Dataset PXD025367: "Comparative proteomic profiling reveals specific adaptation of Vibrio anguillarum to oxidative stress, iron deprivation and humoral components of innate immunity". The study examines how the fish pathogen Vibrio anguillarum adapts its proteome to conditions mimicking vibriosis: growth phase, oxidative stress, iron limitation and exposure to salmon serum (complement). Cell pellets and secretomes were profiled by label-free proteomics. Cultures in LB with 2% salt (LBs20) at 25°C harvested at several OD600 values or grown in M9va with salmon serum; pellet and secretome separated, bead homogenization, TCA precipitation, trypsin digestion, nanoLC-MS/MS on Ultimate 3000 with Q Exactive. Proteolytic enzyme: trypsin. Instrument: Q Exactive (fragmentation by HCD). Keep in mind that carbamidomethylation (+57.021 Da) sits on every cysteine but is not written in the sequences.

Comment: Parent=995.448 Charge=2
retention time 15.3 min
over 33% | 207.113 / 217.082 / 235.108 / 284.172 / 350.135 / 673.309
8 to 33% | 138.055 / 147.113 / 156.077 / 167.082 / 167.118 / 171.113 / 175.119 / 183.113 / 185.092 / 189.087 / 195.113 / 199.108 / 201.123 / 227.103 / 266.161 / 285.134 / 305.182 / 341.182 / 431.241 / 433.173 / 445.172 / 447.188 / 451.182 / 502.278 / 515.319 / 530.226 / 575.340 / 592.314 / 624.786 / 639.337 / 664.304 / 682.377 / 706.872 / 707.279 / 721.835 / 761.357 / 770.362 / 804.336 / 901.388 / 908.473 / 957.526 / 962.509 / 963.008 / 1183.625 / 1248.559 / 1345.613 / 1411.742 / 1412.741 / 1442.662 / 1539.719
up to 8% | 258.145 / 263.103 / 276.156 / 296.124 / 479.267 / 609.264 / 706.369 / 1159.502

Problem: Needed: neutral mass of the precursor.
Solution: M = (m/z − 1.00728) × 2 = 1988.881 Da.

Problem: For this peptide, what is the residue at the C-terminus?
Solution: K (lysine).

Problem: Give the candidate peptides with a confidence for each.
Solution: SFDTPPPPMEHDHAFHK (high)

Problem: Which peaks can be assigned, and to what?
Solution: a2 (207.113), b2 (235.108), internal-DT (217.082), b3 (350.135), y11++ (673.309), y2 (284.172), y13++ (770.362), internal-TP (199.108), y5 (639.337), internal-PP (195.113), y11 (1345.613), y2-H2O (266.161), y12 (1442.662), y12++ (721.835), y1 (147.113), b4 (451.182), y3 (431.241), internal-PP-CO (167.118), internal-PPMEHD (707.279), internal-FH (285.134), internal-TP-CO (171.113), y13 (1539.719), y11-H2O++ (664.304), y13-H2O++ (761.357), internal-DT-CO (189.087), y10++ (624.786), b5-H2O (530.226), y10 (1248.559), y4 (502.278), b4-H2O (433.173), internal-FD (263.103)